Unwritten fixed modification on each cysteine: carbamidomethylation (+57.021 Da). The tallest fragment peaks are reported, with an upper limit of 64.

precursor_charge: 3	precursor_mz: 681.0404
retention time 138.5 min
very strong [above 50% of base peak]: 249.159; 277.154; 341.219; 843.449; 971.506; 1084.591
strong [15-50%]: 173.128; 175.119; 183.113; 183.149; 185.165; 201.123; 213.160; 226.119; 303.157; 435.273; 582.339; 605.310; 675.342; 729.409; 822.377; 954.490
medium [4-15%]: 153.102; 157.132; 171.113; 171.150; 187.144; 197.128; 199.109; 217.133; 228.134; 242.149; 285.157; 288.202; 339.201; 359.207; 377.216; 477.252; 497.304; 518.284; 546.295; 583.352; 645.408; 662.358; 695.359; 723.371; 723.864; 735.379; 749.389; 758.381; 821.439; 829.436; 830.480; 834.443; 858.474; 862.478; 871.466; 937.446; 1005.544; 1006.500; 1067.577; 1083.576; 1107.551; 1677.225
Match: IVAGVGVPQLTAIM[+15.9949]EAASAAR
Match probability: 99%
Modifications: oxidation on M14; Molecular formula: C88H153N25O28S; Calculated monoisotopic mass: 2040.1038 Da; Bond coverage: 10 of 20; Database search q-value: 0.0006; Neutral mass: 2040.099 Da
What each peak is: b4 = 341.219, y1 = 175.119, a2 = 185.165, b2 = 213.160, y8 = 822.377, y7 = 675.342, y8-CH4SO = 758.381, y10 = 1006.500, y6 = 546.295, b6 = 497.304, y14++ = 723.371, y9-CH4SO = 871.466, int(AGVG) = 285.157, y11 = 1107.551, int(VAG) = 228.134, int(PQL) = 339.201
Probable co-eluting peptide: LYIQNFFFIR, 2+, precursor 680.87. Ions: b2 = 277.154, y2 = 288.202, y3 = 435.273, y4 = 582.339, y5 = 729.409, y6 = 843.449, y7 = 971.506, y8 = 1084.591

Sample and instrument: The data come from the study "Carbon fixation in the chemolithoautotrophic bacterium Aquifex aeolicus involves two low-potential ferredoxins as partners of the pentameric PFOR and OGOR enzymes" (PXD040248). The sample derives from Aquifex aeolicus. Experimental condition: strain: VF5; material: cells; medium: SME mineral medium with H2/CO2 and thiosulfate; time: late exponential phase; extract: soluble fraction. Protein digestion was performed with trypsin. Run on Q Exactive, fragmented with HCD.